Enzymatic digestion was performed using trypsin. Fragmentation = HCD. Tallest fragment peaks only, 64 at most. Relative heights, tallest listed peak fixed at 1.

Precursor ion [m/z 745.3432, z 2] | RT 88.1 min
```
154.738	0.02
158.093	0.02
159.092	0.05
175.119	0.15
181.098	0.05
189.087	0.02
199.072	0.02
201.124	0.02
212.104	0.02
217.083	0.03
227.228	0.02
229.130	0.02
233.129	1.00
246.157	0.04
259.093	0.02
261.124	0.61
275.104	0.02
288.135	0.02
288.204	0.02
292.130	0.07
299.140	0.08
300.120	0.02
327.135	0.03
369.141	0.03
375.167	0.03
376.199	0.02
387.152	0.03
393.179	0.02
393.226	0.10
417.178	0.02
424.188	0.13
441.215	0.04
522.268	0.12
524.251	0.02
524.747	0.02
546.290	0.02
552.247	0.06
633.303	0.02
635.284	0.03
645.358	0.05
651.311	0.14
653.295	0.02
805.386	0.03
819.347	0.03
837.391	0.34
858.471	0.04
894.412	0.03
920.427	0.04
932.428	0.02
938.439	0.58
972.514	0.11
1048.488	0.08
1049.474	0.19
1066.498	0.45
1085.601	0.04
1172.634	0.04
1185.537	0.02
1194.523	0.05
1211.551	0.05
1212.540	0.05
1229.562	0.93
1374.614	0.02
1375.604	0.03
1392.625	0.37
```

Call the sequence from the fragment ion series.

The precursor appears at m/z 745.3432 with charge 2+; its neutral mass is 1488.672 Da.

y fragments, read from the C-terminus, starting with one water and one proton (19.018):
y1 175.119: +156.101 = R
y2 246.157: +71.038 = A
y3 393.226: +147.069 = F
y4 522.268: +129.042 = E
y5 651.311: +129.043 = E
y6 837.391: +186.080 = W
y7 938.439: +101.048 = T
y8 1066.498: +128.059 = Q
y9 1229.562: +163.064 = Y
y10 1392.625: +163.063 = Y
Interval from the last y ion to the full peptide (MH+): 97.05 = P

For the b series, read from the N-terminus and start from a proton (1.007):
b2 261.124: +260.117 = a gap consistent with L/I + M(+15.99), or P + Y
b3 424.188: +163.064 = Y
b4 552.247: +128.059 = Q
b5 653.295: +101.048 = T

Match = PYYQTWEEFAR, mass (calc.) = 1488.667 Da.

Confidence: confident, 99%
Labelled peaks:
| m/z | ion |
|---|---|
| 158.093 | y1-NH3 |
| 159.092 | imm W |
| 175.119 | y1 |
| 229.130 | y2-NH3 |
| 233.129 | a2 |
| 246.157 | y2 |
| 259.093 | internal EE |
| 261.124 | b2 |
| 288.135 | internal TW |
| 292.130 | internal YQ |
| 299.140 | internal YY-CO |
| 327.135 | internal YY |
| 375.167 | internal YQT-H2O |
| 376.199 | y3-NH3 |
| 393.179 | internal YQT |
| 393.226 | y3 |
| 417.178 | internal TWE |
| 424.188 | b3 |
| 522.268 | y4 |
| 524.251 | a4 |
| 524.747 | y8-H2O++ |
| 552.247 | b4 |
| 633.303 | y5-H2O |
| 635.284 | b5-H2O |
| 651.311 | y5 |
| 653.295 | b5 |
| 837.391 | y6 |
| 920.427 | y7-H2O |
| 938.439 | y7 |
| 1048.488 | y8-H2O |
| 1049.474 | y8-NH3 |
| 1066.498 | y8 |
| 1211.551 | y9-H2O |
| 1212.540 | y9-NH3 |
| 1229.562 | y9 |
| 1374.614 | y10-H2O |
| 1375.604 | y10-NH3 |
| 1392.625 | y10 |